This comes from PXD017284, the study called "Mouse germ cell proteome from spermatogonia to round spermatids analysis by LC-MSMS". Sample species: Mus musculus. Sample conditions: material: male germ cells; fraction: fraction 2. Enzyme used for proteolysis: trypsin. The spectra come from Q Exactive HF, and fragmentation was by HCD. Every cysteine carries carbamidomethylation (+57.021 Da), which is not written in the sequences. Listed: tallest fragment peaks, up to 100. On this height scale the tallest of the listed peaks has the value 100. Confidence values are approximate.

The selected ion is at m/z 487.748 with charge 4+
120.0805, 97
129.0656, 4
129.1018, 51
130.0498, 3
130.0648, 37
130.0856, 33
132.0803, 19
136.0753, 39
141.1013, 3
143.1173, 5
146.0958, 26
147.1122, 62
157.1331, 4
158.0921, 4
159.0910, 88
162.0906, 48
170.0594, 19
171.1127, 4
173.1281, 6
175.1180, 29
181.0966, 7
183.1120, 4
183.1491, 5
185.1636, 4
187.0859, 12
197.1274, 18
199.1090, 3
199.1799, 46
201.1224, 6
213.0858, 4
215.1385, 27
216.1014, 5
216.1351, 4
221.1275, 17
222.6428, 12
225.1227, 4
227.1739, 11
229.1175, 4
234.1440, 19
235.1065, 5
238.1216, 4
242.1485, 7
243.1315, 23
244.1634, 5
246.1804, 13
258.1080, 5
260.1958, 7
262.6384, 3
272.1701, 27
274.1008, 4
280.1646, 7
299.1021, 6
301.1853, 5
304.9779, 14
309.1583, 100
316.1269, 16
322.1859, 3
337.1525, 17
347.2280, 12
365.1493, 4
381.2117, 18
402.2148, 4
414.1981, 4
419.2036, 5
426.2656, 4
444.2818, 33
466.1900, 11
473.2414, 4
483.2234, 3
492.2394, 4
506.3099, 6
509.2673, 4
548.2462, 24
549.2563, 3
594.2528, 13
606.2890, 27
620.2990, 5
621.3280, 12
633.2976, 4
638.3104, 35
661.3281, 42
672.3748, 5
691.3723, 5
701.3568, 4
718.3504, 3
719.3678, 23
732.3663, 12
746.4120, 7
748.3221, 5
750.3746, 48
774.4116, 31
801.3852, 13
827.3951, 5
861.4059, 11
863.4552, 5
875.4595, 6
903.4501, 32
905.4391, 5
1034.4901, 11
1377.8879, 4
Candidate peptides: {"KGFSEGLWEIENNPTVK": 0.99}
PTMs: none | Molecular formula: C88H134N22O28 | Calculated monoisotopic mass: 1946.9738 Da | Cleavages seen: 10 of 16 | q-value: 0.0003 | Taxon: Mus musculus | Stretches of unproven order: K1-E5, I10-E11
What each peak is:
* 120.0805 = imm. F
* 159.0910 = imm. W
* 147.1122 = y1
* 129.1018 = y1-H2O
* 130.0856 = y1-NH3
* 444.2818 = y4
* 606.2890 = b6
* 719.3678 = b7
* 246.1804 = y2
* 801.3852 = b14²⁺
* 222.6428 = y4²⁺
* 347.2280 = y3
* 1034.4901 = b9
* 672.3748 = y6
* 905.4391 = b8
* 691.3723 = y12-H2O²⁺
* 158.0921 = b3-H2O²⁺
* 701.3568 = b7-H2O
* 274.1008 = SEG internal
* 426.2656 = y4-H2O
* 402.2148 = b4-H2O
* 549.2563 = b5